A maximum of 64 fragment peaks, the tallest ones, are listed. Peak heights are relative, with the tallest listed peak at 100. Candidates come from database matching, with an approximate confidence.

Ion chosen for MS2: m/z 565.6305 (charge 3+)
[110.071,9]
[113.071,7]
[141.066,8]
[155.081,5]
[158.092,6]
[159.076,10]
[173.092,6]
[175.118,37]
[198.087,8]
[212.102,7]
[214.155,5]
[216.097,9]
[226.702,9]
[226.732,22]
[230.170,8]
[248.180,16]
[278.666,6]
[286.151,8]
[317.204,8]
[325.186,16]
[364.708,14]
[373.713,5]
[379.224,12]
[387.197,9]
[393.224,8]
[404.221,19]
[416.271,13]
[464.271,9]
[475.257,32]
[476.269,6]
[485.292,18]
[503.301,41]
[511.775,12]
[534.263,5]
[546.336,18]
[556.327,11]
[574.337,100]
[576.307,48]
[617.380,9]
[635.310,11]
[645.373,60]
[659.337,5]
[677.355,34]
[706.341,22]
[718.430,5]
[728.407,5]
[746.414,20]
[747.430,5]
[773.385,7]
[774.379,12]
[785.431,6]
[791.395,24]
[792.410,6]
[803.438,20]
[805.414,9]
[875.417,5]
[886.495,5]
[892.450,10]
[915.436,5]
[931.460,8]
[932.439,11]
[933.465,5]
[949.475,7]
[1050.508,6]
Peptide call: (tmt)-SVSAATGTNTTATQR (0.99)
Modified residues: a TMT 6/10/11-plex tag on the N-terminus | Formula: C65[13C]4H120N21[15N]O27 | Calculated mass: 1693.8798 Da | Precursor mass error: -6.0 ppm | Intensity explained: 76% | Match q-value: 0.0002
Fragment ions:
ion	m/z
SA-18 internal	141.066
AT-18 internal	155.081
y1-17	158.092
SA internal	159.076
AT internal	173.092
y1	175.118
TN-18 internal	198.087
TN internal	216.097
tag ion	230.170
y2-17	286.151
b1	317.204
y3-17	387.197
y3	404.221
b2	416.271
y4	475.257
y4 M+1	476.269
b3-18	485.292
b3	503.301
a4	546.336
b4-18	556.327
b4	574.337
y5	576.307
a5	617.380
b5	645.373
y6-18	659.337
y6	677.355
a6	718.430
b6-18	728.407
b6	746.414
b6 M+1	747.430
y7-18	773.385
y7-17	774.379
b7-18	785.431
y7	791.395
y7 M+1	792.410
b7	803.438
y8-17	875.417
b8-18	886.495
y8	892.450
y9-18	931.460
y9-17	932.439
y9	949.475
y10	1050.508

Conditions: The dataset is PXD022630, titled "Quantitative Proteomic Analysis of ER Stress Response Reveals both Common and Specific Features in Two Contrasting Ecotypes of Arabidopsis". The material is from Arabidopsis thaliana. Experimental condition: material: whole seedlings. The peptides come from proteins digested with trypsin. Fragmentation was carried out by HCD, with Q Exactive as the instrument.